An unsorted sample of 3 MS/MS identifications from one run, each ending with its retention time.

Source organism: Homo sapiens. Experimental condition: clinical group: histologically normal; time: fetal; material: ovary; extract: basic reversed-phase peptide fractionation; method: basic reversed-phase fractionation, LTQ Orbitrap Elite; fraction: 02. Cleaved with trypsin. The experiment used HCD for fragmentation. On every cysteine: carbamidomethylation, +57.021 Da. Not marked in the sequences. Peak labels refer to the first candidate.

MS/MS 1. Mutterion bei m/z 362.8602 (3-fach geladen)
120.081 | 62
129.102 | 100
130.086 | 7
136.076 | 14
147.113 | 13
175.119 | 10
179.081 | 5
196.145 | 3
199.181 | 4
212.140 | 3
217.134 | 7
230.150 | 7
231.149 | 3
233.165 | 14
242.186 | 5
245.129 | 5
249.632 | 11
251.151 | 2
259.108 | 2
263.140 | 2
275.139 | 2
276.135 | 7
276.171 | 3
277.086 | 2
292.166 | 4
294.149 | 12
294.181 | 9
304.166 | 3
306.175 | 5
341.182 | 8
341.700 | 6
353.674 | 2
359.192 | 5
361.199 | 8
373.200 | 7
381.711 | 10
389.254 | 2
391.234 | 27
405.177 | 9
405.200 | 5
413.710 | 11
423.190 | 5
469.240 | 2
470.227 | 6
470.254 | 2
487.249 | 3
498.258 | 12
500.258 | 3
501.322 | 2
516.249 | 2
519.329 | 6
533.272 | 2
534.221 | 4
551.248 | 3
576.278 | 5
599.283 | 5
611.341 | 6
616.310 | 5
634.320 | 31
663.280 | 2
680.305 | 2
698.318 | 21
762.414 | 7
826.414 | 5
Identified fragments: imm(F) 120.081, y1-H2O 129.102, y1-NH3 130.086, y1 147.113, y2-CH4SO 230.150, a2 233.165, y2 294.149, y3-CH4SO 359.192, y6-CH4SO++ 381.711, b3 389.254, y3-H2O 405.177, y6-NH3++ 405.200, y6++ 413.710, y3 423.190, y7++ 470.254, y4-CH4SO 487.249, internal KFQE 533.272, y4-NH3 534.221, y4 551.248, y5-CH4SO 634.320, y5-H2O 680.305, y5 698.318, y6-CH4SO 762.414, y6 826.414
Call: FIKFQEM[+15.9949]K
P(correct): 99%
tR = 28.7 min

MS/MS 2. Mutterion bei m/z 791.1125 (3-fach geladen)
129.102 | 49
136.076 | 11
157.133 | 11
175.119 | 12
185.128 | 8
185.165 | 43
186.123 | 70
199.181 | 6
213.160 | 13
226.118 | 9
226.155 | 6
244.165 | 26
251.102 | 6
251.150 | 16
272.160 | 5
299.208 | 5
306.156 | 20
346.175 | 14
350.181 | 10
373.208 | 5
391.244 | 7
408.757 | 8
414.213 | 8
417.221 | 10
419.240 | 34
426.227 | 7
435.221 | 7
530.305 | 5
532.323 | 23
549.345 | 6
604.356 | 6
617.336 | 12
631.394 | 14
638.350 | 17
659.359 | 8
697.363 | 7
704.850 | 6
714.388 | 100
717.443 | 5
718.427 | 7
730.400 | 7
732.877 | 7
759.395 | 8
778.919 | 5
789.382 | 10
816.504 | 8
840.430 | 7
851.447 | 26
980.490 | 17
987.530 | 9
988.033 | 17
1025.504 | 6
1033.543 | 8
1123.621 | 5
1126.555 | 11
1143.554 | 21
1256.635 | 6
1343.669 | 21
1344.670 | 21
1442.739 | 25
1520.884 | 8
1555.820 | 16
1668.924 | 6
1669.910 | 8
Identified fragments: imm(Y) 136.076, y1 175.119, a2 185.165, internal GK 186.123, b2 213.160, internal KP 226.155, internal HL 251.150, internal IGK 299.208, internal PAH 306.156, b8++ 408.757, y3 417.221, internal PAHL 419.240, y7++ 426.227, y4 530.305, internal PAHLI 532.323, y5 617.336, internal PAHLIV 631.394, y6-NH3 697.363, y6 714.388, b8 816.504, y7 851.447, y8 980.490, y17++ 987.530, y17++ iso1 988.033, y9 1143.554, y10 1256.635, y11 1343.669, y11 iso1 1344.670, y12 1442.739, b14 1520.884, y13 1555.820
Call: VIGKPAHLIVSLYEHPSINQR
P(correct): 99%
tR = 49.9 min

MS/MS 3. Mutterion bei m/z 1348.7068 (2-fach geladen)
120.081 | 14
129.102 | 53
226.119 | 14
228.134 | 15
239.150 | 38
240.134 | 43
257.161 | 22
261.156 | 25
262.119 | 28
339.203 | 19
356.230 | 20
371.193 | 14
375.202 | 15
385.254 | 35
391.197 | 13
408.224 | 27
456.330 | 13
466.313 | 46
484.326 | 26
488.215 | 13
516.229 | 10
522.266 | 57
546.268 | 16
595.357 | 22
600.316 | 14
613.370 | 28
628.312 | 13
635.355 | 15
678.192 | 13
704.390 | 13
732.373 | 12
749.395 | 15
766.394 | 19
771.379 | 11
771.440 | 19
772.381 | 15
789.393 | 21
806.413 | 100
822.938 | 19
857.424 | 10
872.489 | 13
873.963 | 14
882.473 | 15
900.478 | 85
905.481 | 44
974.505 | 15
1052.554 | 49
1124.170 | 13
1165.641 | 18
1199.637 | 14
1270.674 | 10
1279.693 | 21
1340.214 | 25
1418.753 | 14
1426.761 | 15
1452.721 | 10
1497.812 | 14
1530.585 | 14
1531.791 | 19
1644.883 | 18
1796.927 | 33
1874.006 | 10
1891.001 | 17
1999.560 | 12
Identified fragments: imm(F) 120.081, y1-H2O 129.102, internal NL 228.134, b2-H2O 239.150, b2-NH3 240.134, b2 257.161, y2 261.156, internal FN 262.119, internal QKV 356.230, internal PTTA 371.193, internal FNL 375.202, b3 385.254, y3-NH3 391.197, y3 408.224, a4 456.330, b4-H2O 466.313, b4 484.326, y4 522.266, b5-H2O 595.357, b5 613.370, y5 635.355, y6-NH3 732.373, y6 749.395, b14++ 766.394, b7 771.440, y7-NH3 789.393, y7 806.413, b15++ 822.938, a8 872.489, b8-H2O 882.473, b8 900.478, y8 905.481, b18++ 974.505, y9 1052.554, y10 1165.641, b11 1199.637, b12 1270.674, y11 1279.693, prec-NH3++ 1340.214, y12 1426.761, y13 1497.812, b14 1531.791, b15 1644.883, y16 1796.927, b17-NH3 1874.006, b17 1891.001
Call: KQKVEGTEPTTAFNLFVGNLNFNK
P(correct): 99%
tR = 63.0 min